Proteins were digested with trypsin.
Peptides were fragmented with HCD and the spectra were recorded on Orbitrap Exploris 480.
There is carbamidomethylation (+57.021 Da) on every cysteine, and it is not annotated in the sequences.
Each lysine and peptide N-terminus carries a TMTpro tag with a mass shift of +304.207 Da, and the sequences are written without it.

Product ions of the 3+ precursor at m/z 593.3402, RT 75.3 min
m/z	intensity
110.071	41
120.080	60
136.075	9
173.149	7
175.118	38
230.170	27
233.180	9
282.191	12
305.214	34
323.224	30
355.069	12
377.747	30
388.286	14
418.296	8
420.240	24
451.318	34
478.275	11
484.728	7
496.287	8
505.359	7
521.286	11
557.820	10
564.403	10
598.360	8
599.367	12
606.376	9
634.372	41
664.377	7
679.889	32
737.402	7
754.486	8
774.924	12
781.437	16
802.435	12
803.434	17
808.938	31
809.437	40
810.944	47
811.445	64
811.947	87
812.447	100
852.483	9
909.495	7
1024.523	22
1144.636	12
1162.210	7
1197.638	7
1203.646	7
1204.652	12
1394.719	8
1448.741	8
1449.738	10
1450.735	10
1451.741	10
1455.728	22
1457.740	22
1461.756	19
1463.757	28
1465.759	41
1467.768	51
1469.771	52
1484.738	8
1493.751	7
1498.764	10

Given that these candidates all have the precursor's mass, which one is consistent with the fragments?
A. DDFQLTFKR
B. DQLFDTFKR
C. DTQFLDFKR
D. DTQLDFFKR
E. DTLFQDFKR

DTLFQDFKR, option E.

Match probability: 99%
Peak labels:
m/z 120.080: imm(F)
m/z 175.118: y1
m/z 305.214: cleaved tag
m/z 377.747: y3 2+
m/z 420.240: b1
m/z 521.286: b2
m/z 606.376: a3
m/z 634.372: b3
m/z 679.889: y8 2+
m/z 754.486: y3
m/z 781.437: b4
m/z 852.483: y4-NH3
m/z 909.495: b5
m/z 1024.523: b6
m/z 1144.636: y6